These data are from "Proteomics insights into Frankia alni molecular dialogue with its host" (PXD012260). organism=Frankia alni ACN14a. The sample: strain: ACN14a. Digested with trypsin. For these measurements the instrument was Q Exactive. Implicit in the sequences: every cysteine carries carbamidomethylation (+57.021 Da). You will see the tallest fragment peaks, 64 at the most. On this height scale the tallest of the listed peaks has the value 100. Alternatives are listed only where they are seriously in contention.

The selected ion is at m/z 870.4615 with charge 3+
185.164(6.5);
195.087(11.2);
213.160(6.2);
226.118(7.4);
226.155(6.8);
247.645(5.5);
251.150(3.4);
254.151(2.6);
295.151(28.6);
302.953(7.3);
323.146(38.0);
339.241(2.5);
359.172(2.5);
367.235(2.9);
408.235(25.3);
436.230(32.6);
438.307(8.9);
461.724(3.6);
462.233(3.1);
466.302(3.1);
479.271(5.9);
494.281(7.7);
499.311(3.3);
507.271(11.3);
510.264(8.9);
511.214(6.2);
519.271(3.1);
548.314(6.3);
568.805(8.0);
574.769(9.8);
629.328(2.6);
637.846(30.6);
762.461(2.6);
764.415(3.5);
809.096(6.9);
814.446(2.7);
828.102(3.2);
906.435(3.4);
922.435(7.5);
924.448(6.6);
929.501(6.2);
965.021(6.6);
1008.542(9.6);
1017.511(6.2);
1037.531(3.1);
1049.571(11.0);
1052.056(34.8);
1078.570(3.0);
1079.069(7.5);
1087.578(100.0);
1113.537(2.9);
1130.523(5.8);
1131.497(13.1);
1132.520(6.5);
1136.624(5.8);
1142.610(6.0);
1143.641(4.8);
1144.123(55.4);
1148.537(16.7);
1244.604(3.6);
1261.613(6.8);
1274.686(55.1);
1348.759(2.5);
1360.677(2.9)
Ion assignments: y3 +RYR 494.28, y3²⁺ 247.65, y7 922.44, y7²⁺ 461.72, y9 +PE 1148.54, y9²⁺ 574.77, y10 +L 1261.61, y11 +V 1360.68, y16²⁺ 929.50, y17²⁺ +A 965.02, y18²⁺ +S 1008.54, y19²⁺ +S 1052.06, y20²⁺ +A 1087.58, y21²⁺ +I 1144.12, b4 323.15, b5 +I 436.23, b6 +A 507.27, b11 924.45, b12 +I 1037.53, b12²⁺ 519.27, b13²⁺ +V 568.81, b15 +LV 1348.76, y9-H2O 1130.52, y9-NH3 1131.50, y10-NH3 1244.60, y20-H2O²⁺ 1078.57, y20-NH3²⁺ 1079.07, b11-H2O 906.44, b12-H2O²⁺ 510.26, a4 295.15, a5 408.24, a6 479.27, int IV-CO 185.16, int GH 195.09, int IV 213.16, int HI 251.15
Putative IDs:
- GAGHIASSAATIVLVLPEPESDRYR - 99%
Modified residues: none
Elemental formula: C114H185N33O37
Mass error: +0.7 ppm
Matched intensity: 71%
Bonds covered: 14 of 24
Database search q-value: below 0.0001
Species: Frankia alni